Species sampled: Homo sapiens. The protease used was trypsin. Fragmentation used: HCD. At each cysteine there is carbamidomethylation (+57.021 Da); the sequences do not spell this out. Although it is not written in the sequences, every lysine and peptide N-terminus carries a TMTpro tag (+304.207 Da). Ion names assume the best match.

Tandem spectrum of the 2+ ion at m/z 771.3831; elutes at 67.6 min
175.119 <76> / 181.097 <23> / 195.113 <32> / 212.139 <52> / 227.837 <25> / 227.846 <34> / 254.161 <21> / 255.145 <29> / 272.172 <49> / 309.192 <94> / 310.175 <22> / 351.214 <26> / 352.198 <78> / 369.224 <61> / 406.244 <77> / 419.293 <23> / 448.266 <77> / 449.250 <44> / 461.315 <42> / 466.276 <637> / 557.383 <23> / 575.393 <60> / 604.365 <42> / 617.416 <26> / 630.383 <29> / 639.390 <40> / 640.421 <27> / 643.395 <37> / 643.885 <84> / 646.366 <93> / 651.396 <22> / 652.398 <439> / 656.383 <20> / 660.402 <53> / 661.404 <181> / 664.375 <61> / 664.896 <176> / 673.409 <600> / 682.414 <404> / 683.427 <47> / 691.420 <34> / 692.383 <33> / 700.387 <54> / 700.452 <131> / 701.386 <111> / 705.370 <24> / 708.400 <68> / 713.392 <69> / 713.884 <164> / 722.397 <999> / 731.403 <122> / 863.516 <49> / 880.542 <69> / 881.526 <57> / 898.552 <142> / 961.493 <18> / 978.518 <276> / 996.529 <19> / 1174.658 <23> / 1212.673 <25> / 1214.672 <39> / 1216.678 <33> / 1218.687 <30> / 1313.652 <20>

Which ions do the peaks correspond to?
  175.119 y1 +R
  272.172 y2 +P
  369.224 y3 +P
  466.276 y4 +P
  461.315 b1 +R
  617.416 b2 +R
  254.161 y2-H2O
  255.145 y2-NH3
  351.214 y3-H2O
  352.198 y3-NH3
  448.266 y4-H2O
  449.250 y4-NH3
  646.366 y6-H3PO4
  700.452 b3-H3PO4
  978.518 b5-H3PO4
  722.397 prec-H3PO4²⁺

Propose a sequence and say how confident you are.
RRT(+79.97)PT(+79.97)PPPR, 0.90

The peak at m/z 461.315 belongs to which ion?
mz=461.315; ion=b1; description=the first residue (R), charge 1+

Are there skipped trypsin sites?
2 found, after R1 and R2.

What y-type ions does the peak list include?
y1, y2, y3 and y4.